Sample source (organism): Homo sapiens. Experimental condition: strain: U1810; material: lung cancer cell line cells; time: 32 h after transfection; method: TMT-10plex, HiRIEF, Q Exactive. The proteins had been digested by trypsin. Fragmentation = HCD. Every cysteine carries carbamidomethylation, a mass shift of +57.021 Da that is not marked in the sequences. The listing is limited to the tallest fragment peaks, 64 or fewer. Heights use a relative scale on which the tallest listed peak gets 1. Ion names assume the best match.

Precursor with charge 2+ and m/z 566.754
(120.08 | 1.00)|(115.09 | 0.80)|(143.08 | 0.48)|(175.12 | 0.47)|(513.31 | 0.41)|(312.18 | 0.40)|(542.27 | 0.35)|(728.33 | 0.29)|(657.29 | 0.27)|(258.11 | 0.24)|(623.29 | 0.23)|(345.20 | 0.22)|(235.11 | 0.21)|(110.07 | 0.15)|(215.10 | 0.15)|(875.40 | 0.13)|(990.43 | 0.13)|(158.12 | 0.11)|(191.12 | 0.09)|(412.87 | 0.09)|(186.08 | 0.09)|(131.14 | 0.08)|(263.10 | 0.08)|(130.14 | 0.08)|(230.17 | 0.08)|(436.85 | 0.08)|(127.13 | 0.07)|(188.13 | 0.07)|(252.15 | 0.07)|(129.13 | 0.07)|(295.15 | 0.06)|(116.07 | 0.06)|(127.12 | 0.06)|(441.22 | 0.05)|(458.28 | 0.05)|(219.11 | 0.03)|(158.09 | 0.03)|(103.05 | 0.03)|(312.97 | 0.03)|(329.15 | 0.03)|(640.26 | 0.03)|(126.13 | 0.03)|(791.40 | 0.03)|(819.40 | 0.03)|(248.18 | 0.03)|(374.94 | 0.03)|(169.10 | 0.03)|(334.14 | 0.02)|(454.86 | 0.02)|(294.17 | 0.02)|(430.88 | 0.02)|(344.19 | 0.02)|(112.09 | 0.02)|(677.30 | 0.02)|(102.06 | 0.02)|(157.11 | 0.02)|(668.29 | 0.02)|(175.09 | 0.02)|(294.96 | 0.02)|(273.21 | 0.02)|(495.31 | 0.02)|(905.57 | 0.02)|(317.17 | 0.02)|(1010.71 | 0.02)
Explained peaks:
  102.06 imm. E
  110.07 imm. H
  112.09 imm. R-NH3
  115.09 a1
  120.08 imm. F
  143.08 b1
  157.11 y1-H2O
  158.09 y1-NH3
  175.12 y1
  191.12 internal FA-CO
  219.11 internal FA
  235.11 internal DF-CO
  258.11 b2
  263.10 internal DF
  294.17 y2-H2O
  295.15 y2-NH3
  312.18 y2
  329.15 y5^2
  334.14 internal DFA
  441.22 y3
  542.27 y4
  640.26 y5-NH3
  657.29 y5
  728.33 y6
  875.40 y7
  990.43 y8
Possible peptides: {"(+43.01)-VDFADTEHR": "almost certain"}
Modified residues: carbamylation on the N-terminus | Chemical formula: C47H69N15O18 | Calculated mass: 1131.4945 Da | Explained intensity: 68% | Bonds covered: 8 of 8 | From protein: RNA-binding protein 15 (RBM15, Q96T37) | Protein positions: 524-532 | Species: Homo sapiens | Stretches of unproven order: none